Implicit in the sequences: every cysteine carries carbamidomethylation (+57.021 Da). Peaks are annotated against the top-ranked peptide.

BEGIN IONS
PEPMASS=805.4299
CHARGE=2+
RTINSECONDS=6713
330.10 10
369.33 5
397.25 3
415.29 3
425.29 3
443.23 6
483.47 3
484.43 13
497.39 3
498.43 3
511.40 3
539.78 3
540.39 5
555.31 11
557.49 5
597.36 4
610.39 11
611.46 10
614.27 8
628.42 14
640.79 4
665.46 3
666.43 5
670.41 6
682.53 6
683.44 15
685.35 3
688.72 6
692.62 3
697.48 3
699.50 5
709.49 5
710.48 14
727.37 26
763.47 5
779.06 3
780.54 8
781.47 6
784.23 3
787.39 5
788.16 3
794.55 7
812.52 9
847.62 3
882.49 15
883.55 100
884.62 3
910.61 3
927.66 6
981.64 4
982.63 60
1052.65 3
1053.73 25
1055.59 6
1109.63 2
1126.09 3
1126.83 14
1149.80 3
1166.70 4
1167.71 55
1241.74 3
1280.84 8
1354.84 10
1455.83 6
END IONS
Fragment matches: 369.33 = y3; 484.43 = y4; 555.31 = y5; 683.44 = y6; 812.52 = y7; 883.55 = y8; 982.63 = y9; 1053.73 = y10; 1167.71 = y11; 1280.84 = y12; 697.48 = y13^2+; 330.10 = b3; 443.23 = b4; 557.49 = b5; 628.42 = b6; 727.37 = b7; 927.66 = b9; 1055.59 = b10; 1126.83 = b11; 1241.74 = b12; 1354.84 = b13; 1455.83 = b14; 665.46 = y6-18; 666.43 = y6-17; 794.55 = y7-18; 1149.80 = y11-18; 425.29 = b4-18; 540.39 = b5-17; 610.39 = b6-18; 709.49 = b7-18; 710.48 = b7-17; 780.54 = b8-18; 910.61 = b9-17; 1109.63 = b11-17; 415.29 = a4; 699.50 = a7; 884.62 = y8 iso1
Putative IDs:
* TDLINAVAEQADLTK(+8.01): 0.99
Modifications: a heavy SILAC label on K15 | Chemical formula: C62[13C]6H116N16[15N]2O26 | Calculated monoisotopic mass: 1608.8450 Da | Precursor error: +0.1 ppm | Matched intensity: 80% | Backbone bonds with an ion: 13 of 14 | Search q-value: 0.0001 | Measured neutral mass: 1608.845 Da | Order not fixed by the main ion series: T1-D2

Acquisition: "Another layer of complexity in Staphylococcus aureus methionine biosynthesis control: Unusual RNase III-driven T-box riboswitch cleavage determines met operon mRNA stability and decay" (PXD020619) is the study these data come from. The sample was prepared from Staphylococcus aureus subsp. aureus str. Newman. Proteins were subjected to digestion with trypsin. The fragmentation method was CID. Expect fragment mass errors of up to 0.5 m/z.